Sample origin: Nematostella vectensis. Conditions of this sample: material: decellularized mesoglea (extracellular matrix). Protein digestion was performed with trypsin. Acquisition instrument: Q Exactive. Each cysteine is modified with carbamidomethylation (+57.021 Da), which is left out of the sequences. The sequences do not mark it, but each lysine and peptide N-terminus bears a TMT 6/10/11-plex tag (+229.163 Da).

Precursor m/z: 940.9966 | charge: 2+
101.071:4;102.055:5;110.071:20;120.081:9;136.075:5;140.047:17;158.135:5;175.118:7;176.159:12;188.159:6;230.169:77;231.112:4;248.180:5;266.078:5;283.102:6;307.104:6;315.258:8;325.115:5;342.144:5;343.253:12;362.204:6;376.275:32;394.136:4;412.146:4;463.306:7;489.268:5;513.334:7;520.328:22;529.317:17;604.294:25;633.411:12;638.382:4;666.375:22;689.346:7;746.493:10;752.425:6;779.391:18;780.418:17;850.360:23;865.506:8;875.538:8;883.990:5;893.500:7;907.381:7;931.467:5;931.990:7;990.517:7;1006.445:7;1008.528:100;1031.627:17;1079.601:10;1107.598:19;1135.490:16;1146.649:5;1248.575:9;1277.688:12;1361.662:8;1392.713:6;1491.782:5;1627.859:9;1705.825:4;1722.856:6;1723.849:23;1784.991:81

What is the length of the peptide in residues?
Residues: 13.

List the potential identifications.
  CVDMDGVELLGSK (confidence 0.99)

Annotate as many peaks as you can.
  102.055 imm E
  230.169 cleaved tag
  362.204 a1+
  376.275 y1+
  463.306 y2+
  489.268 b2+
  520.328 y3+
  604.294 b3+
  633.411 y4+
  746.493 y5+
  850.360 b5+
  875.538 y6+
  907.381 b6+
  931.990 parent-H2O++
  1006.445 b7+
  1031.627 y8+
  1135.490 b8+
  1146.649 y9+
  1248.575 b9+
  1277.688 y10+
  1361.662 b10+
  1392.713 y11+
  1491.782 y12+

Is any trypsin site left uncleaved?
Zero missed sites.

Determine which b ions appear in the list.
b2, b3, b5, b6, b7, b8, b9 and b10.